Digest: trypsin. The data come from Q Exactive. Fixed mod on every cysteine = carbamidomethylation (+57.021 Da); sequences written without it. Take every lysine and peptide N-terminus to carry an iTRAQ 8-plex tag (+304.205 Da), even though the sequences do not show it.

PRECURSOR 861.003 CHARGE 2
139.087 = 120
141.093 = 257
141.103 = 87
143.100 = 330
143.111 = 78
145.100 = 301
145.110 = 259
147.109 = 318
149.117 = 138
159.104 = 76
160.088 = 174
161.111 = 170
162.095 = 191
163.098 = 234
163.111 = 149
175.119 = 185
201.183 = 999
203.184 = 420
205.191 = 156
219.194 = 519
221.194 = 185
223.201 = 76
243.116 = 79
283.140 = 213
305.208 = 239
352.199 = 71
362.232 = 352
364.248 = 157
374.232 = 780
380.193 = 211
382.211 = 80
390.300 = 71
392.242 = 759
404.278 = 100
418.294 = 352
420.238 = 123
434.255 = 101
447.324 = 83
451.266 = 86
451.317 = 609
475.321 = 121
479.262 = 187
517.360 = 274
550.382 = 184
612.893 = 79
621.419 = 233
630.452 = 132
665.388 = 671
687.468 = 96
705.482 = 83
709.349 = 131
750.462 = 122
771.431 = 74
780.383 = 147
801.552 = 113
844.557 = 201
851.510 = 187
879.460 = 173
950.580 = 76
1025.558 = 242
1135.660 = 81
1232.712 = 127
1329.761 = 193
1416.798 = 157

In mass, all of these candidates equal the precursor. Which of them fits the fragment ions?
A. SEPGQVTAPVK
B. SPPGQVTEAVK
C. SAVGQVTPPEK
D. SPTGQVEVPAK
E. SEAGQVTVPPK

B, which is SPPGQVTEAVK. Per candidate, the matched b and y ions number 5 for A, 12 for B, 4 for C, 5 for D and 4 for E.

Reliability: 0.99
Peak identities: {"int(PGQ)": 283.14, "a1": 364.25, "int(PPGQ)": 380.19, "b1": 392.24, "y1": 451.32, "int(PPGQV)": 479.26, "y2": 550.38, "y3": 621.42, "y10^2": 665.39, "y4": 750.46, "b5": 771.43, "y5": 851.51, "y6": 950.58, "y8": 1135.66, "y9": 1232.71, "y10": 1329.76}